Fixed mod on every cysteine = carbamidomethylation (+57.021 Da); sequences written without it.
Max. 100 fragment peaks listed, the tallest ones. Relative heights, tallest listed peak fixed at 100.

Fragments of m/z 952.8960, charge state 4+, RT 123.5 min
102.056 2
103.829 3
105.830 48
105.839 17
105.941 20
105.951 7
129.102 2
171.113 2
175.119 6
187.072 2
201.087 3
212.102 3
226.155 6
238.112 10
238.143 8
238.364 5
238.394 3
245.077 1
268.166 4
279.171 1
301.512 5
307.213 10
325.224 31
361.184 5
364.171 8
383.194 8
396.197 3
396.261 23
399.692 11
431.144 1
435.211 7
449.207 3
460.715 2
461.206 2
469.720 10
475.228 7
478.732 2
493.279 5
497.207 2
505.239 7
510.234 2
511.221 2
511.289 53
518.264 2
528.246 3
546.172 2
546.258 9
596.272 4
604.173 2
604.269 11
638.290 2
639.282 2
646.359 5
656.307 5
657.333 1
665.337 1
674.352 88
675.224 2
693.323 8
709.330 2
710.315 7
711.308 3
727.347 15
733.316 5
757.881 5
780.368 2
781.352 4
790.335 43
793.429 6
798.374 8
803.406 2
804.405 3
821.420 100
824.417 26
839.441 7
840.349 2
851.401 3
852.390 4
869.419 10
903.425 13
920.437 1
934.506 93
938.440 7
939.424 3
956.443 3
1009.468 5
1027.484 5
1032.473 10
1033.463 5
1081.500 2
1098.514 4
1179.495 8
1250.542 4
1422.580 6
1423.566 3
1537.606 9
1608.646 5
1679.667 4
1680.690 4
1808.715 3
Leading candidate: QGGGLDQAAASAAEDDDEEGLEAADGDAM(ox)ELGEENGER
Est. probability: 99%
Chemical formula: C148H230N44O72S; Monoisotopic mass: 3807.5409 Da; Share of listed intensity explained: 27%; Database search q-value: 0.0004; Taxon: Gallus gallus; Observed mass: 3807.555 Da; Residues the ladder does not order: Q1-D6, E14-L21, G26-D27, G36-E37
Fragment ions: y1 = 175.119 | y3 = 361.184 | y4 = 475.228 | y4 2+ = 238.112 | y5 = 604.269 | y6 = 733.316 | y7 = 790.335 | y8 = 903.425 | y9 = 1032.473 | y10 = 1179.495 | y11 = 1250.542 | y13 = 1422.580 | y14 = 1537.606 | y15 = 1608.646 | y16 = 1679.667 | y16 2+ = 840.349 | y17 = 1808.715 | b6 = 528.246 | b7 = 656.307 | b8 = 727.347 | b9 = 798.374 | b10 = 869.419 | b11 = 956.443 | b12 = 1027.484 | b13 = 1098.514 | b6-H2O = 510.234 | b6-NH3 = 511.221 | b7-H2O = 638.290 | b7-NH3 = 639.282 | b8-H2O = 709.330 | b8-NH3 = 710.315 | b9-H2O = 780.368 | b9-NH3 = 781.352 | b10-H2O = 851.401 | b10-NH3 = 852.390 | b11-H2O = 938.440 | b11-NH3 = 939.424 | b12-H2O = 1009.468 | b13-NH3 = 1081.500 | int. AEDD = 431.144 | int. AM(ox)EL = 461.206 | imm(E) = 102.056

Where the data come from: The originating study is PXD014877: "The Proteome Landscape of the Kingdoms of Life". Sample conditions: organism: Gallus gallus; fraction: high-pH fraction 7. The peptides come from proteins digested with trypsin. Fragmentation by HCD; spectra measured on Q Exactive.